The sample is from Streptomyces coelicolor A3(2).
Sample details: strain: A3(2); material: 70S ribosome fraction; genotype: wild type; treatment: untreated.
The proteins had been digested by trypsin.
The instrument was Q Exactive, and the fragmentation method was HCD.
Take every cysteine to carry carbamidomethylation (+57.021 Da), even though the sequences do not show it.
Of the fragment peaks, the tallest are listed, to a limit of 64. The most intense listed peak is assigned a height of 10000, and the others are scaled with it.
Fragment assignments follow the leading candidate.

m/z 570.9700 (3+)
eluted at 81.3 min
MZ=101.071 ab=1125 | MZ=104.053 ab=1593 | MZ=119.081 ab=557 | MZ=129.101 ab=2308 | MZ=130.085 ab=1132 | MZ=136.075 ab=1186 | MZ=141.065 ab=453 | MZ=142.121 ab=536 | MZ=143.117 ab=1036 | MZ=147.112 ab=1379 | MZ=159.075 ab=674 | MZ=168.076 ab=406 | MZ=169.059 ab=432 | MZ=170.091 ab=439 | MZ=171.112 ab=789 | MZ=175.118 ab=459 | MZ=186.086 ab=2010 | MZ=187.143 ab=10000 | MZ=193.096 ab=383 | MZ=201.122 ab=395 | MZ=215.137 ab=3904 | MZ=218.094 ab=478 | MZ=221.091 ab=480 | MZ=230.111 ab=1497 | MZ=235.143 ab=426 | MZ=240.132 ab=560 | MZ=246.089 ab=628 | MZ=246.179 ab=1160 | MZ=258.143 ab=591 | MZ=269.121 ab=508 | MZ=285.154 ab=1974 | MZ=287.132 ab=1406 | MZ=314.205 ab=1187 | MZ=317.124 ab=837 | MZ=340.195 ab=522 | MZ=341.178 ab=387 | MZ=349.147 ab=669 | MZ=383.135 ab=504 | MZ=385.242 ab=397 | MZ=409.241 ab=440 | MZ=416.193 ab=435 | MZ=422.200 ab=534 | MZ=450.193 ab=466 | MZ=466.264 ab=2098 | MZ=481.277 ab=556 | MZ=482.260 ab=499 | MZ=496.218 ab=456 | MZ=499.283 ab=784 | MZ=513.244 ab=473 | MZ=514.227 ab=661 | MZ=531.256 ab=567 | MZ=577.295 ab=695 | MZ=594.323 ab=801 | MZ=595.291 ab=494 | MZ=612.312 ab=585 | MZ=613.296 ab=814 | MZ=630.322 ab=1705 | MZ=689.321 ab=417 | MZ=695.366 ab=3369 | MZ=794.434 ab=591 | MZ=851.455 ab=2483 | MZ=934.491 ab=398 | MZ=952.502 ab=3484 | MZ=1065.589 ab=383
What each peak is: 147.112 [y1 +K], 246.179 [y2 +V], 409.241 [y3 +Y], 466.264 [y4 +G], 594.323 [y5 +Q], 695.366 [y6 +T], 794.434 [y7 +V], 851.455 [y8 +G], 952.502 [y9 +T], 1065.589 [y10 +I], 215.137 [b2 +TL], 314.205 [b3 +V], 385.242 [b4 +A], 499.283 [b5 +N], 129.101 [y1-H2O], 130.085 [y1-NH3], 577.295 [y5-NH3], 934.491 [y9-H2O], 481.277 [b5-H2O], 482.260 [b5-NH3], 187.143 [a2], 141.065 [TG-H2O internal], 143.117 [VA-CO internal], 159.075 [TG internal], 171.112 [VA internal], 186.086 [AN internal], 193.096 [GY-CO internal], 201.122 [VT internal], 221.091 [GY internal], 230.111 [TQ internal], 240.132 [TGV-H2O internal], 258.143 [TGV internal], 269.121 [TQG-H2O internal], 285.154 [VAN internal], 287.132 [TQG internal], 349.147 [QGY internal], 450.193 [TQGY internal], 101.071 [imm. Q], 104.053 [imm. M], 136.075 [imm. Y]
Top hit: TLVANM[Oxidation]ITGVTQGYVK
Confidence in the match: 0.99
Modifications: oxidation on M6
Calculated mass: 1709.9022 Da
Error: -8.2 ppm
Intensity explained: 80%
Order not fixed by the main ion series: T1-L2